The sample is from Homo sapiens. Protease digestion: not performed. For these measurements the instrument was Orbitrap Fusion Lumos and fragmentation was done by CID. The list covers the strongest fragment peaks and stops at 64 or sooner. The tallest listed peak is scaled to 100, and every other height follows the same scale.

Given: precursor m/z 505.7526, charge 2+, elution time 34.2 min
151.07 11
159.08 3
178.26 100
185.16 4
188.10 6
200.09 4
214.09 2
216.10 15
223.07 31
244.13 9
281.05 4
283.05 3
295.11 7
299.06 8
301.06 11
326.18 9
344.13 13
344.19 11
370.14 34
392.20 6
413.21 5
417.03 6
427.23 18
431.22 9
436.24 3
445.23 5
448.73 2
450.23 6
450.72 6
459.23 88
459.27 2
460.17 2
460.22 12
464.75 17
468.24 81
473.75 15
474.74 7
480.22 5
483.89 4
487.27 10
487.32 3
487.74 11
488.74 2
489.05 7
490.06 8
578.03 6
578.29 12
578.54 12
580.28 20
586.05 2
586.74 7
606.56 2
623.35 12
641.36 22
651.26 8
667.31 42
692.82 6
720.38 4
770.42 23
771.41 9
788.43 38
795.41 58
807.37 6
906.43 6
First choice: NTKSPLFM[Oxidation]G [99%]
PTMs: oxidation on M8
Chemical formula: C44H71N11O14S
Mass error: +0.4 ppm
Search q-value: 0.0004
Organism: Homo sapiens
Measured neutral mass: 1009.491 Da
Ion assignments:
159.08: y2-64
188.10: a2
216.10: b2
223.07: y2
295.11: internal-FM[Oxidation]
326.18: b3-18
344.19: b3
370.14: y3
413.21: b4-18
431.22: b4
448.73: y8^2+
459.23: b8-18^2+
468.24: b8^2+
473.75: precursor-64^2+
580.28: y5
623.35: b6-18
641.36: b6
667.31: y6
770.42: b7-18
788.43: b7
795.41: y7